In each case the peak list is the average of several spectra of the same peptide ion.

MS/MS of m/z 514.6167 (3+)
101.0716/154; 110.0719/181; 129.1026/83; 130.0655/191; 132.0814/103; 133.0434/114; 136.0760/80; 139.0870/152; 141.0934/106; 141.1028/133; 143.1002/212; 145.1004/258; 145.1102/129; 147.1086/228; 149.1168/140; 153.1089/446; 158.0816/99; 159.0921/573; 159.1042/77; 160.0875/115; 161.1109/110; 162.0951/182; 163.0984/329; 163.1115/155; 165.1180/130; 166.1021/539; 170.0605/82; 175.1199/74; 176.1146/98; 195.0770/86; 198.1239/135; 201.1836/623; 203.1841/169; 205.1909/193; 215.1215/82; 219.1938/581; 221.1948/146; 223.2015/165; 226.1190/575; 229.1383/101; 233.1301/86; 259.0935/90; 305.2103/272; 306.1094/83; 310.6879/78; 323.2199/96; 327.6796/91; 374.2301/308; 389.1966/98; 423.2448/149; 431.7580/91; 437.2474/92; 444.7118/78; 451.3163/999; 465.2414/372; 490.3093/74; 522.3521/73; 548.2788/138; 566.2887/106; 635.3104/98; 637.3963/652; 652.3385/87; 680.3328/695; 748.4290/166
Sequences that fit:
1) [+304.2054]-C[+57.0215]TNPQWK[+304.2054] - 0.99
Elemental formula: C54[13C]14H108N18[15N]2O18S | Theoretical neutral mass: 1540.8282 Da | Share of listed intensity explained: 36% | Protein: Phosphoenolpyruvate carboxykinase (ATP) (pckA, P22259) | Residues: 175-181 | Organism: Escherichia coli | Order taken from the database: P4-Q5
Explained peaks: 101.0716 [immonium Q], 133.0434 [immonium C(cam)], 159.0921 [immonium W], 305.2103 [tag ion], 310.6879 [y2-NH3++], 423.2448 [y4-NH3++], 431.7580 [y4++], 437.2474 [a1], 451.3163 [y1], 465.2414 [b1], 548.2788 [b2-H2O], 566.2887 [b2], 637.3963 [y2], 652.3385 [a3], 680.3328 [b3], 748.4290 [y3-NH3]

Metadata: The sample comes from Escherichia coli. For these spectra the fragmentation method was HCD.